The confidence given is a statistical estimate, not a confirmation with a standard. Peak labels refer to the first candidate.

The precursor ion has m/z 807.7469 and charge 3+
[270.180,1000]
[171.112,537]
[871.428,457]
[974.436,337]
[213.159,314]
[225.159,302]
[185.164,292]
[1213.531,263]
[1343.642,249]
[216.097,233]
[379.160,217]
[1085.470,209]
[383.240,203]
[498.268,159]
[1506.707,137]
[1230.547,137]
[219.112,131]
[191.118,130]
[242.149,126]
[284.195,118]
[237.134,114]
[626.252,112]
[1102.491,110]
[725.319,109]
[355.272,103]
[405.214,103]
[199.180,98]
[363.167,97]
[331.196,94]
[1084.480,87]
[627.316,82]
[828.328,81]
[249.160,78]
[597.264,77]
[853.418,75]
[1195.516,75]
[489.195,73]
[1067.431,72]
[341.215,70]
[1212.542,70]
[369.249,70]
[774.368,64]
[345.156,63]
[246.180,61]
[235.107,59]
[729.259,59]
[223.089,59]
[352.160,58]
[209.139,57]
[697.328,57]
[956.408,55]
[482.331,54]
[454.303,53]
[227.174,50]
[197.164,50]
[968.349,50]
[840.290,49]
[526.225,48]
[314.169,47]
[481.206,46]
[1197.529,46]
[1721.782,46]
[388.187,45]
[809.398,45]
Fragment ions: b2 171.11; internal LV-CO 185.16; internal AF-CO 191.12; internal HV-CO 209.14; internal LV 213.16; internal SQ 216.10; internal AF 219.11; internal FS 235.11; internal HV 237.13; internal LQ 242.15; y2 246.18; b3 270.18; internal LVA 284.20; internal FSQ-H2O 345.16; internal DHV 352.16; internal FSQ 363.17; internal SQY 379.16; y3 383.24; internal QYL 405.21; internal EDHV 481.21; b5 482.33; internal PFED 489.20; y4 498.27; internal FSQY 526.23; internal PFEDH 626.25; y5 627.32; internal PFEDHV 725.32; y6 774.37; y7-H2O 853.42; y7 871.43; y8 974.44; y9-H2O 1084.48; y9-NH3 1085.47; y9 1102.49; y10-H2O 1212.54; y10-NH3 1213.53; y10 1230.55; y11 1343.64; y12 1506.71; y14 1721.78
Peptide: GLVLVAFSQYLQQCPFEDHVK (almost certain, 99%)
Mass error: -0.4 ppm
Cleavages seen: 15 of 20
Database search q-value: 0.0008
Protein: Albumin (ALB, P49064)
Position in protein: 45-65
Species: Felis catus
Order taken from the database: G1-L2, L4-V5, A6-F7, S8-Q9, V20-K21

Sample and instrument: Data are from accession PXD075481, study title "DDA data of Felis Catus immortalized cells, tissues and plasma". Derived from Felis catus. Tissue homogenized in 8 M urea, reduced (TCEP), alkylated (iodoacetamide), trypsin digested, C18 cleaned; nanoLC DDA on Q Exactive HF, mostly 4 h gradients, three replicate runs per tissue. Sample conditions: material: brain tissue; health: healthy. Proteins were digested with trypsin. For these measurements the instrument was Q Exactive HF and fragmentation was done by HCD.